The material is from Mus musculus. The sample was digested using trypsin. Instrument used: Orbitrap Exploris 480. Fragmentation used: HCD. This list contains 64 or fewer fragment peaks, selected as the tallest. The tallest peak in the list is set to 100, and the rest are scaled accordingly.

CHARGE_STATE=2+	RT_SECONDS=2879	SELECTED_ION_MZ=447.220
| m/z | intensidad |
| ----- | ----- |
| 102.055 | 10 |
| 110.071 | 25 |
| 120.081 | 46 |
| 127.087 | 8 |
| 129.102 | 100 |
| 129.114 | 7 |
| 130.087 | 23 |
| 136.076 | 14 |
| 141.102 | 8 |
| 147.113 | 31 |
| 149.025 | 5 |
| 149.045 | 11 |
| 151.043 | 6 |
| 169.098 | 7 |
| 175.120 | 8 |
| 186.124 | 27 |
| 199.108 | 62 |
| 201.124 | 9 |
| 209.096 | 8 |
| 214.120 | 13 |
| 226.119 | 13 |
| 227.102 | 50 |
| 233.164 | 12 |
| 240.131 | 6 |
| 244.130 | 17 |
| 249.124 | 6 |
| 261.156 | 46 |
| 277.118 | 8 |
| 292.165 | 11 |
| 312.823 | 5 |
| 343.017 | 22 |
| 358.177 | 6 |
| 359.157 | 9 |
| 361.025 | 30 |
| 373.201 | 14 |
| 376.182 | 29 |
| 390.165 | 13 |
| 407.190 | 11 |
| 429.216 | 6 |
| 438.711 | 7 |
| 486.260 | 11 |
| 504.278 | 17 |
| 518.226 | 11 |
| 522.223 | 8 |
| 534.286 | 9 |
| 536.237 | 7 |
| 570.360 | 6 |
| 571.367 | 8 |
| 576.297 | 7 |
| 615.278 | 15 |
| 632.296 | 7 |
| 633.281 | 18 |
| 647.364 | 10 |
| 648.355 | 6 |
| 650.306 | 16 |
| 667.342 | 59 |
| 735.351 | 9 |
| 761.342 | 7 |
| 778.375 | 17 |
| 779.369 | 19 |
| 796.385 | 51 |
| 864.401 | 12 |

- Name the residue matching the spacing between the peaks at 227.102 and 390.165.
  With a residue mass of 163.063, tyrosine (Y) matches the gap of 163.063.

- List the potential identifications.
  PEYKDNK
Assignment confidence: very high

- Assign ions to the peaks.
  immonium E (102.055) | y(1)-H2O (129.102) | y(1)-NH3 (130.087) | immonium Y (136.076) | y(1) (147.113) | a(2) (199.108) | b(2) (227.102) | y(2)-NH3 (244.130) | y(2) (261.156) | internal-YK (292.165) | y(3)-H2O (358.177) | y(3)-NH3 (359.157) | y(3) (376.182) | b(3) (390.165) | internal-YKD (407.190) | precursor-NH3++ (438.711) | y(4) (504.278) | internal-EYKD (536.237) | b(5)-H2O (615.278) | y(5) (667.342) | y(6)-H2O (778.375) | y(6) (796.385)

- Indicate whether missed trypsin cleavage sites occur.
  1, on the C-terminal side of K4.

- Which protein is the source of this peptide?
  Lysosomal protective protein (Ctsa, P16675), residues 160 to 166.

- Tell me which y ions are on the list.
  y1, y2, y3, y4, y5 and y6.